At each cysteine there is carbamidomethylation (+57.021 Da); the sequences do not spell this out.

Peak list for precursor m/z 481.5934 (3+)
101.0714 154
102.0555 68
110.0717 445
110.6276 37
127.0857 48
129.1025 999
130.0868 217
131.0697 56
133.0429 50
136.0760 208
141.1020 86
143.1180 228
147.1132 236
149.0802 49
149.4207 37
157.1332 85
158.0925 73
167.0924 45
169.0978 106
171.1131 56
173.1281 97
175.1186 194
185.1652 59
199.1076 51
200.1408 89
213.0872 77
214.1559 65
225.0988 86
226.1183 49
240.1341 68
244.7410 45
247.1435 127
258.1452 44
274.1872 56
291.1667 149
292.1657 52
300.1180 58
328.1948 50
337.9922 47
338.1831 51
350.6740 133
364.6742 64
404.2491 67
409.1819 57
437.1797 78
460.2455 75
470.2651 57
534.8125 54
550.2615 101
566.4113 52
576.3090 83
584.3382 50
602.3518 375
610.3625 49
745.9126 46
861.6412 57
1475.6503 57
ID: KYPDSHLPTLGSK (prob. 99%)
Mods: none; Formula: C65H103N17O20; Intensity explained: 54%; Backbone bonds with an ion: 7 of 12; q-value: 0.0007; Residues whose order the peaks leave open: K1-Y2, P3-D4, S5-H6, P8-T9, G11-S12
Labelled peaks: 147.1132: y1; 291.1667: y3; 404.2491: y4; 602.3518: y6; 470.2651: y9²⁺; 576.3090: y11²⁺; 292.1657: b2; 364.6742: b6²⁺; 129.1025: y1-H2O; 130.0868: y1-NH3; 584.3382: y6-H2O; 240.1341: int. LGS-H2O; 258.1452: int. LGS; 300.1180: int. PDS; 338.1831: int. SHL; 437.1797: int. PDSH; 550.2615: int. PDSHL; 110.0717: immonium H; 136.0760: immonium Y

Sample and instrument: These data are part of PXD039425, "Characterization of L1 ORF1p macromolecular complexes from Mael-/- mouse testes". Sample species: Mus musculus. The sample: strain: C57BL/6; material: testis extract; genotype: Mael knockout; time: 3 months of age; treatment: anti-ORF1p immunoprecipitation; extract: 300 mM KCl wash; rnase treatment: none. Cleaved with trypsin. Instrument = Q Exactive; fragmentation = HCD.